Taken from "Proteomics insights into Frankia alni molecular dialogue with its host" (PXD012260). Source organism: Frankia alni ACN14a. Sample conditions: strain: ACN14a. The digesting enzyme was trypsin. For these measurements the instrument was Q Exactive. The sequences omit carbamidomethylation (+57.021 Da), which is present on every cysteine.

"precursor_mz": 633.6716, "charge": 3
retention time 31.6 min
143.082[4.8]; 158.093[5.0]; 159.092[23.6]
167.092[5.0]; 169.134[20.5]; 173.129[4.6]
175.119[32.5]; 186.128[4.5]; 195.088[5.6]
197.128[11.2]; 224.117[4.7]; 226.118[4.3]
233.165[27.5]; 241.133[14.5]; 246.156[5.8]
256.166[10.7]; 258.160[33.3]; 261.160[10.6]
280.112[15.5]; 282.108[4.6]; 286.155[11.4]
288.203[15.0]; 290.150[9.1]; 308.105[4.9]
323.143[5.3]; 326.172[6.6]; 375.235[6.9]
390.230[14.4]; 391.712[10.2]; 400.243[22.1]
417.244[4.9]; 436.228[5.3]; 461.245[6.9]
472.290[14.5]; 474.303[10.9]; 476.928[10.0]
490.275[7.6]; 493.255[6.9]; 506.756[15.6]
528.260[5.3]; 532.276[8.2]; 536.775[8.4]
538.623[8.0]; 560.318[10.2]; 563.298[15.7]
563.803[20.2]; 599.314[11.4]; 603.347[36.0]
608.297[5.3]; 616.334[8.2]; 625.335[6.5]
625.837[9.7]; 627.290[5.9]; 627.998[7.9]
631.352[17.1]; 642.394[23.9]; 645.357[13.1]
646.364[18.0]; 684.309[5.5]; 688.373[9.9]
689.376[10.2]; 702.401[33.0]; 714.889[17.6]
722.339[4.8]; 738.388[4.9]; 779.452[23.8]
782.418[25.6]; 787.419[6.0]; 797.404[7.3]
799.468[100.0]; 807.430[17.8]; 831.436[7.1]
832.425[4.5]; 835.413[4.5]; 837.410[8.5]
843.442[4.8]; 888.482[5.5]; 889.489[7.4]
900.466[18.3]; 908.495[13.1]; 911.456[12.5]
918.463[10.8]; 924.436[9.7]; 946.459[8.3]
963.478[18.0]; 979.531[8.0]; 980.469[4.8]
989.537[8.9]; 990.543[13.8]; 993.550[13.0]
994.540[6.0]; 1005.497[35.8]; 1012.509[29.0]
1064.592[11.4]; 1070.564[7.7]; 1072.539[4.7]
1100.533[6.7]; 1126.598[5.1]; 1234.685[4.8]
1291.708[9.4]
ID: WVNAHGGIAGHPVEVISR
Confidence: secure, 98%
Not ruled out: none
Precursor error: +1.0 ppm | Cleavages seen: 13 of 17 | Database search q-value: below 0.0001 | Neutral mass: 1897.993 Da | Residues whose order the peaks leave open: W1-V2, N3-A4, P12-V13, I16-S17
Peak assignments:
175.119  y1
375.235  y3
474.303  y4
603.347  y5
799.468  y7
400.243  y7^2
993.550  y9
1064.592  y10
1234.685  y12
1291.708  y13
646.364  y13^2
714.889  y14^2
807.430  y16^2
538.623  y16^3
286.155  b2
608.297  b5
722.339  b7
835.413  b8
963.478  b10
1100.533  b11
158.093  y1-NH3
946.459  b10-NH3
258.160  a2
1072.539  a11
627.998  p-NH3^3
326.172  int PVE
159.092  W immonium
Probably co-isolated: LFSSEAAVTNAR/2 at m/z 633.33, with y2 246.156, b2 261.160, y4 461.245, y5 560.318, y6 631.352, y8 831.436, y9 918.463, y10 1005.497